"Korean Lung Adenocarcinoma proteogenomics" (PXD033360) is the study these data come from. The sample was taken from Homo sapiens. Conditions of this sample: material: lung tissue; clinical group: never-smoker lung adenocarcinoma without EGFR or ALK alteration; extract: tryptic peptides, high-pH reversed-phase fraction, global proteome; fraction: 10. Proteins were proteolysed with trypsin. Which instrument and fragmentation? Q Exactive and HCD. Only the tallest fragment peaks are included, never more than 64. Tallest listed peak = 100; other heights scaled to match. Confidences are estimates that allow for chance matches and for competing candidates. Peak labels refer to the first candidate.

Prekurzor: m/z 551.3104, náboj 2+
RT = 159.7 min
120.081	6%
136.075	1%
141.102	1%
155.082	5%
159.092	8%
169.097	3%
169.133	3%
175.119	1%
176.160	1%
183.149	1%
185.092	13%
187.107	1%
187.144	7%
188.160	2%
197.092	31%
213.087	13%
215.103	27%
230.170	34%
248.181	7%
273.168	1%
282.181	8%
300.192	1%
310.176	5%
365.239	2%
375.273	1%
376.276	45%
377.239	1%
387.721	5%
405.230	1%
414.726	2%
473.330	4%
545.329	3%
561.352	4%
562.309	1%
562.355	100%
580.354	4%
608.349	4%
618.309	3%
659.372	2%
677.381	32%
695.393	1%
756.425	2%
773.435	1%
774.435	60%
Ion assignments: y1 +K(+229.16) (376.28); y2 +W (562.36); y3 +D (677.38); y4 +P (774.44); y4^2 (387.72); b2 +(+42.01)-AT (215.10); y2-NH3 (545.33); y3-H2O (659.37); y4-H2O (756.43); b2-H2O (197.09); b3-H2O (310.18); a2 (187.11); a3 (300.19); int PD-CO (185.09); int PD (213.09); W immonium (159.09); intact tag (230.17)
Interpretation: (+42.01)-ATIPDWK(+229.16), high, 99%
Modified residues: acetylation on the N-terminus and a TMT 6/10/11-plex tag on K7; Theoretical neutral mass: 1100.6069 Da; Bonds covered: 5 of 6; From protein: Phostensin (PPP1R18, Q6NYC8); Residues: 2-8; Precursor neutral mass: 1100.606 Da; Residues whose order the peaks leave open: A1-T2